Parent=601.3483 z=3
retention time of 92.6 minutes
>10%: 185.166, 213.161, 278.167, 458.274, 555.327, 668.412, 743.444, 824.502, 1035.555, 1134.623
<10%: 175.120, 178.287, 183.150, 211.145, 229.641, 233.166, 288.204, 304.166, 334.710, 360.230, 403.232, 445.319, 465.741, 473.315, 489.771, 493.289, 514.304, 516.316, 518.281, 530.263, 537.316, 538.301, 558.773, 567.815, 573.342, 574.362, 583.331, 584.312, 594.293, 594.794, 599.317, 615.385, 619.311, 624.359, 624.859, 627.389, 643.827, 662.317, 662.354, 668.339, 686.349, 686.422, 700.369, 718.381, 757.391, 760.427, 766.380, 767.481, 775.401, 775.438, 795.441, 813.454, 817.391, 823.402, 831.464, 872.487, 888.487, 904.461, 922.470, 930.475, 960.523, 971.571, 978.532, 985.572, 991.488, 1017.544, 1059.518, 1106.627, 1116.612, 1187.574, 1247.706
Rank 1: VIFLTADAFGVLPPVSR
Assignment confidence: 0.99
Next best: none
Theoretical neutral mass: 1801.0138 Da
Matched intensity: 68%
Bond coverage: 12 of 16
Protein match: Phosphoenolpyruvate carboxykinase (ATP) (pckA, Q8X733)
Protein positions: 357-373
Organism: Escherichia coli
Measured neutral mass: 1801.023 Da
Annotated peaks: 175.12: y1; 183.15: int LP-CO; 185.17: a2; 211.15: int LP; 213.16: b2; 229.64: y4^2+; 278.17: y5^2+; 304.17: int FGV; 334.71: y6^2+; 360.23: b3; 445.32: a4; 458.27: y4; 473.32: b4; 537.32: y5-H2O; 538.30: y5-NH3; 555.33: y5; 574.36: b5; 627.39: b6-H2O; 668.41: y6; 760.43: b7; 767.48: y7; 795.44: y15^2+; 813.45: b8-H2O; 824.50: y8; 831.46: b8; 960.52: b9-H2O; 971.57: y9; 978.53: b9; 1017.54: b10-H2O; 1035.56: b10; 1106.63: a11; 1116.61: b11-H2O; 1134.62: b11; 1247.71: b12

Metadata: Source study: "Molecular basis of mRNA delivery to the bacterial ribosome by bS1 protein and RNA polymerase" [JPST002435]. Source species: Escherichia coli. Experimental condition: fraction: peptide SEC fraction 8. For digestion, trypsin was used. Fragmentation was carried out by HCD, with Orbitrap Fusion Lumos as the instrument.